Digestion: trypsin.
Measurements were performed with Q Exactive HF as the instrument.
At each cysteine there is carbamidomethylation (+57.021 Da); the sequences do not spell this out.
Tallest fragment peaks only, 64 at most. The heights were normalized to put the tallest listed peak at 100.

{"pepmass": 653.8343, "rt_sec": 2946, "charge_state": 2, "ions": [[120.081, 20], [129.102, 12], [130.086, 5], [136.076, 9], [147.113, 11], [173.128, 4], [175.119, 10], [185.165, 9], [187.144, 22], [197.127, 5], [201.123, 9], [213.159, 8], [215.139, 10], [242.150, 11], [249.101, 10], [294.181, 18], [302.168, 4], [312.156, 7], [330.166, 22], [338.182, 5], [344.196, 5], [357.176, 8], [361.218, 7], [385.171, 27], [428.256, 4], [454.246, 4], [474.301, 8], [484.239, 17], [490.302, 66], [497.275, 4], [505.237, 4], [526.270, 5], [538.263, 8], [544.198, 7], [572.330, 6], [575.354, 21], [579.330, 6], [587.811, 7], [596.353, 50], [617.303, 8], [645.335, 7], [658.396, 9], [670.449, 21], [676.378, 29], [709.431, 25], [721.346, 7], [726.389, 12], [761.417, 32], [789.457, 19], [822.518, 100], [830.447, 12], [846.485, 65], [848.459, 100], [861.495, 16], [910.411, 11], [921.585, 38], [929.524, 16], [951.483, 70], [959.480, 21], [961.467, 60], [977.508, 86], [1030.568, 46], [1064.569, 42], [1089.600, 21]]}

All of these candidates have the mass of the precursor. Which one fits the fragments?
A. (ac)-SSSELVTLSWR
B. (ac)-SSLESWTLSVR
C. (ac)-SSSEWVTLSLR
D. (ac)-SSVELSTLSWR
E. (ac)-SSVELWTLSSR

Answer: B
b and y ions that find a matching peak: 2 for A, 8 for B, 1 for C, 1 for D and 1 for E.

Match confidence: secure
Annotated peaks: 175.119 -> y1; 302.168 -> a3; 312.156 -> b3-H2O; 330.166 -> b3; 344.196 -> y3-NH3; 361.218 -> y3; 474.301 -> y4; 575.354 -> y5; 761.417 -> y6; 830.447 -> y7-H2O; 848.459 -> y7; 959.480 -> y8-H2O; 977.508 -> y8